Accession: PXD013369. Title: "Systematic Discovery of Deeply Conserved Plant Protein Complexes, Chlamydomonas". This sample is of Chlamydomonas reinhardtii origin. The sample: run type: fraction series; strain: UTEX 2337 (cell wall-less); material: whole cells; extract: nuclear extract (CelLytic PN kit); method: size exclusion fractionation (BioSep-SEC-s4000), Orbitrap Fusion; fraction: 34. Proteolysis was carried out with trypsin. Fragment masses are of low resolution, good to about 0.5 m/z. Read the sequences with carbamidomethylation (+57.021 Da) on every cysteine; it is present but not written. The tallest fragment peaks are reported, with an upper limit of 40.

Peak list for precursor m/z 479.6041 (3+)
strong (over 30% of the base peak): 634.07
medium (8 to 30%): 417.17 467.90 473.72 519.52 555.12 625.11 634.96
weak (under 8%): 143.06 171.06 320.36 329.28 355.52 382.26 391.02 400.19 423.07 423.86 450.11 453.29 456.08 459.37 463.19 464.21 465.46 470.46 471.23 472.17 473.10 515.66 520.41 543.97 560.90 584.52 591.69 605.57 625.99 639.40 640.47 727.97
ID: AVGTAAGQAAPAAKPR
Confidence in the match: high
Mods: none; Formula: C61H105N21O19; Mass error: +0.6 ppm; Matched intensity: 59%; From protein: 2,4-dienoyl-CoA reductase [(3E)-enoyl-CoA-producing] (CHLRE_17g731850v5, A0A2K3CR15); Position in protein: 283-298; Precursor neutral mass: 1435.790 Da; Order not shown by the fragments: A1-V2, A5-A10, P11-R16
Marked peaks: a2 = 143.06 | b2 = 171.06 | y14-H2O^3 or y14-NH3^3 = 417.17 | p-H2O^3 = 473.72 | y11^2 or b13^2 = 519.52 | y12^2 = 555.12 | y13^2 = 605.57 | y14^2 = 634.07 | y6 = 639.40 | y6 isotope = 640.47